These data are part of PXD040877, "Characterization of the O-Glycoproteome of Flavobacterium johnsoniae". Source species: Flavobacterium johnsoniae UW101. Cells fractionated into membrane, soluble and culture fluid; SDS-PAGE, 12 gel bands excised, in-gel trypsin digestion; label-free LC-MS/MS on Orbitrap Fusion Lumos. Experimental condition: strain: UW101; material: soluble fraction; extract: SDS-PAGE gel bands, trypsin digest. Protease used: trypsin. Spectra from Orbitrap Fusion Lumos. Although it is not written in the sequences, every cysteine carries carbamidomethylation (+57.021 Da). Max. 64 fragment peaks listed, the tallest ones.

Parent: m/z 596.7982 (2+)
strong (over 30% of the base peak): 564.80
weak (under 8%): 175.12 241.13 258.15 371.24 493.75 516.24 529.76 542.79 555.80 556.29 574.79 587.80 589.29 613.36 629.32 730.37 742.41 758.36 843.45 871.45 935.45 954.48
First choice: TREEIELM(+15.99)R
Conf.: 0.99
Competing matches: none
PTMs: oxidation on M8
Formula: C48H85N15O18S
Calculated monoisotopic mass: 1191.5918 Da
Precursor error: -8.3 ppm
Cleavages seen: 6 of 8
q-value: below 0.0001
Organism: Flavobacterium johnsoniae
Neutral mass: 1191.582 Da
Ions assigned:
| m/z | ion |
|---|---|
| 175.12 | y1 |
| 241.13 | b2-NH3 |
| 258.15 | b2 |
| 371.24 | y3-CH4SO |
| 516.24 | b4 |
| 564.80 | prec-CH4SO^2 |
| 587.80 | prec-H2O^2 |
| 613.36 | y5-CH4SO |
| 629.32 | b5 |
| 730.37 | a6 |
| 742.41 | y6-CH4SO |
| 758.36 | b6 |
| 843.45 | a7 |
| 871.45 | b7 |
| 935.45 | y7 |
| 954.48 | b8-CH4SO |